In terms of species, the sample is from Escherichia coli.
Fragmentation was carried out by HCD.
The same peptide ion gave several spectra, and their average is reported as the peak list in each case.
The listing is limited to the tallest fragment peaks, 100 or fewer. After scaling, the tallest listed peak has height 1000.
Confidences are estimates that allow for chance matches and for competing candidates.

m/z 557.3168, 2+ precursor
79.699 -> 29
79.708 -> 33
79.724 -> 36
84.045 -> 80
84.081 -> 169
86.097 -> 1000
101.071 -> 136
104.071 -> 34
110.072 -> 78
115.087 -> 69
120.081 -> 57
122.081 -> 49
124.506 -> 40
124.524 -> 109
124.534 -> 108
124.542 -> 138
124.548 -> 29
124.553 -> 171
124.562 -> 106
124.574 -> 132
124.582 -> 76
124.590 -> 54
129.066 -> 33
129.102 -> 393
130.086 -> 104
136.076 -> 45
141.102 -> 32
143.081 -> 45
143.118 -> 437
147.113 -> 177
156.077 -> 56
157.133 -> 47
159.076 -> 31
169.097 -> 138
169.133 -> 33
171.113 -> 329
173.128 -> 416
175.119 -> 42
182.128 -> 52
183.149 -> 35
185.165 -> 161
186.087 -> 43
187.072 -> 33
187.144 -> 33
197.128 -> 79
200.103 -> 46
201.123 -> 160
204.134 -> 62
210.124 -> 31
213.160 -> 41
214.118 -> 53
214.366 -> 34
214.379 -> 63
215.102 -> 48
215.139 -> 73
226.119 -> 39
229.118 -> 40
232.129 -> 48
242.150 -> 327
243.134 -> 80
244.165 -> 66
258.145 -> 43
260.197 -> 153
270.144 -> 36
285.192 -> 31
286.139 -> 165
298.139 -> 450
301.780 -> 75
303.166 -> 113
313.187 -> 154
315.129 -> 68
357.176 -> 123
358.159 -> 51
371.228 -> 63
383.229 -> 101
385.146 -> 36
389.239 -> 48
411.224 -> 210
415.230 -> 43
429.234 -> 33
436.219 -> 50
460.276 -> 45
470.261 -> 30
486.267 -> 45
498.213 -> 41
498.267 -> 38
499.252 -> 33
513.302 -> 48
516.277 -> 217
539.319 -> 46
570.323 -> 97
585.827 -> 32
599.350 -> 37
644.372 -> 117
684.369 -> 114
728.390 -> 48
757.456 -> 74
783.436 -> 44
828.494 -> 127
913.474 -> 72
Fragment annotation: 84.081 immonium K-NH3 | 86.097 immonium L/I | 129.102 y1-H2O | 130.086 y1-NH3 | 147.113 y1 | 242.150 internal GIA | 258.145 a3 | 286.139 b3 | 357.176 b4 | 470.261 b5 | 498.267 y5-H2O | 499.252 y5-NH3 | 516.277 y5 | 644.372 y6 | 757.456 y7 | 828.494 y8
Proposed sequence: DGIAIKPTGNK - 99%
Share of listed intensity explained: 31%
Bonds covered: 5 of 10
Organism: Escherichia coli
Stretches of unproven order: D1-I3, P7-N10